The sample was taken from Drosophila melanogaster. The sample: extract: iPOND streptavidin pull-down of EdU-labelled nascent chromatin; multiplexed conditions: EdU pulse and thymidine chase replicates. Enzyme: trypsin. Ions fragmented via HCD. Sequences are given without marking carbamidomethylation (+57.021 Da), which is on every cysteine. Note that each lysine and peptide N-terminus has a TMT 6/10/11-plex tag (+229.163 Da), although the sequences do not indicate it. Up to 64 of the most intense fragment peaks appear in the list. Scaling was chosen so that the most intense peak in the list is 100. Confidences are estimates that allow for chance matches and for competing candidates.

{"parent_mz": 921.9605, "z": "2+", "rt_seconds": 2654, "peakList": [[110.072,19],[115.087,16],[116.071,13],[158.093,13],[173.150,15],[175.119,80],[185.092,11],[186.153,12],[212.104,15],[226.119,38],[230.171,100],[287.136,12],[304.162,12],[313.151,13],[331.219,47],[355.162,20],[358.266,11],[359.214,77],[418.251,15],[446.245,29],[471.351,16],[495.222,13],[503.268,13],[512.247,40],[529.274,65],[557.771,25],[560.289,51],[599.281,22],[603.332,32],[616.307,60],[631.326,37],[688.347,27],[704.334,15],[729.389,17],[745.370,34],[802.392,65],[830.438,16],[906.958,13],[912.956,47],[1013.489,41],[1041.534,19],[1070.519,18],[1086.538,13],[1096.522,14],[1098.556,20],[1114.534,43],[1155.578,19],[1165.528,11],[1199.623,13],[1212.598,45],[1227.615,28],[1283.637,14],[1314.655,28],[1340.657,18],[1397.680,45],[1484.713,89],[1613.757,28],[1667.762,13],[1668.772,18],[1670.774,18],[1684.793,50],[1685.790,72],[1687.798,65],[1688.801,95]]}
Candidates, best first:
1) ESGGAGGGPNTISPQER | very strong, 99%
Modified residues: only the fixed ones; Formula: C72[13C]4H124N23[15N]O29; Monoisotopic mass: 1841.9071 Da; Error: -0.3 ppm; Share of listed intensity explained: 72%; Cleavages seen: 14 of 16; From protein: AT13091p (rngo, Q9VXF9); Observed mass: 1841.906 Da; Order taken from the database: P9-N10, P14-Q15
Peaks accounted for:
m/z 158.093: y1-NH3
m/z 175.119: y1
m/z 185.092: SP internal
m/z 212.104: PN internal
m/z 226.119: PQ internal
m/z 230.171: intact tag
m/z 287.136: y2-NH3
m/z 304.162: y2
m/z 313.151: PNT internal
m/z 331.219: a1
m/z 355.162: PQE internal
m/z 359.214: b1
m/z 418.251: a2
m/z 446.245: b2
m/z 503.268: b3
m/z 512.247: y4-NH3
m/z 529.274: y4
m/z 560.289: b4
m/z 599.281: y5-NH3
m/z 603.332: a5
m/z 616.307: y5
m/z 631.326: b5
m/z 688.347: b6
m/z 729.389: y6
m/z 745.370: b7
m/z 802.392: b8
m/z 830.438: y7
m/z 912.956: precursor-H2O++
m/z 1013.489: b10
m/z 1041.534: y9
m/z 1086.538: a11
m/z 1096.522: b11-H2O
m/z 1098.556: y10
m/z 1114.534: b11
m/z 1155.578: y11
m/z 1199.623: a12
m/z 1212.598: y12
m/z 1227.615: b12
m/z 1283.637: y13
m/z 1314.655: b13
m/z 1340.657: y14
m/z 1397.680: y15
m/z 1484.713: y16